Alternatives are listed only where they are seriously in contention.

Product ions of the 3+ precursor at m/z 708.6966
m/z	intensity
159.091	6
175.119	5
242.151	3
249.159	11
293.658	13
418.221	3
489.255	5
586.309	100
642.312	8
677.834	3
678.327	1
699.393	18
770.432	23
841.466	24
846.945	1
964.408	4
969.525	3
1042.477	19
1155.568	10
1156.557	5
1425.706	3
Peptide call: YLGWHQAGELQAAIPAWGR
Conf.: 0.99
PTMs: none | Chemical formula: C99H142N28O25 | Bonds covered: 9 of 18 | From protein: GNAT family N-acetyltransferase (PP_4942, Q88D85) | Position in protein: 52-70 | Observed mass: 2123.068 Da
Peak identities: 159.091 [imm(W)], 175.119 [y(1)], 242.151 [int(LQ)], 249.159 [a(2)], 293.658 [y(5)++], 418.221 [y(3)], 489.255 [y(4)], 586.309 [y(5)], 642.312 [b(11)++], 677.834 [b(12)++], 699.393 [y(6)], 770.432 [y(7)], 841.466 [y(8)], 969.525 [y(9)], 1042.477 [b(9)], 1155.568 [b(10)], 1425.706 [b(13)]

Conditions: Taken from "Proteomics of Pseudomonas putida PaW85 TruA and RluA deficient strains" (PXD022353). The sample was taken from Pseudomonas putida KT2440. The sample: strain: PaW85 (KT2440 isogenic); material: whole cells; genotype: wild type; medium: M9 glucose + casamino acids; time: mid-log phase. Proteins were proteolysed with trypsin. The peptides were measured on LTQ Orbitrap XL.